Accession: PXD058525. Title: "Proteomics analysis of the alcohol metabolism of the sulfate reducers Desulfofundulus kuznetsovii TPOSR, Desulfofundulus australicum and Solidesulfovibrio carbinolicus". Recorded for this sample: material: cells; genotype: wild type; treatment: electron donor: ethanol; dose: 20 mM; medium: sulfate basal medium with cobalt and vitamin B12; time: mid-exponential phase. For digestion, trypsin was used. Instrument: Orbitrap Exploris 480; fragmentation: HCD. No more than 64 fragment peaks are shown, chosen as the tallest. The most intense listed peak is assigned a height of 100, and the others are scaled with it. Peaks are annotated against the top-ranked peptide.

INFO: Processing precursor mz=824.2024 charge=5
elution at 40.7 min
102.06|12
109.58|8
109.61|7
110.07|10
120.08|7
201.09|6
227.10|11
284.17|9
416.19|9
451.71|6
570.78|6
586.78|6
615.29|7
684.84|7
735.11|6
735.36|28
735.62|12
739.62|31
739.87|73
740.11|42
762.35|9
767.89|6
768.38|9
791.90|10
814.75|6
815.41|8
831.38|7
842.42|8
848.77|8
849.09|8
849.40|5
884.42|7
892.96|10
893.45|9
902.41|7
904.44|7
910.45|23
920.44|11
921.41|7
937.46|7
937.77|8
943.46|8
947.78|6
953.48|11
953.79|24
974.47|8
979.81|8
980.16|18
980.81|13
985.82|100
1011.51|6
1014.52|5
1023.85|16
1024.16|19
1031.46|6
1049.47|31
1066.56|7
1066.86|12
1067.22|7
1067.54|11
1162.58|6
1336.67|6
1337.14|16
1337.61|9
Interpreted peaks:
  284.17 y2
  570.78 y9^2
  684.84 y11^2
  735.36 y12^2
  791.90 y13^2
  842.42 y14^2
  892.96 y15^2
  814.75 y21^3
  910.45 y23^3
  953.48 y24^3
  985.82 y25^3
  615.29 b6
  762.35 b7
  849.40 b8
  920.44 b9
  1049.47 b10
  1162.58 b11
  831.38 b8-H2O
  902.41 b9-H2O
  1031.46 b10-H2O
  416.19 int(GRSD)
  102.06 imm(E)
  110.07 imm(H)
  120.08 imm(F)
Best match: SPLDMAFSAELPEWTGRSDIETTLTIDREAEGWQHK
Probability correct: 90%
Formula: C180H274N48O61S
Theoretical neutral mass: 4115.9535 Da
Backbone bonds with an ion: 16 of 35
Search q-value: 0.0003
Neutral mass: 4115.976 Da
Order not fixed by the main ion series: S1-A6, W14-T15, G16-E21, I26-D27, R28-Q34, H35-K36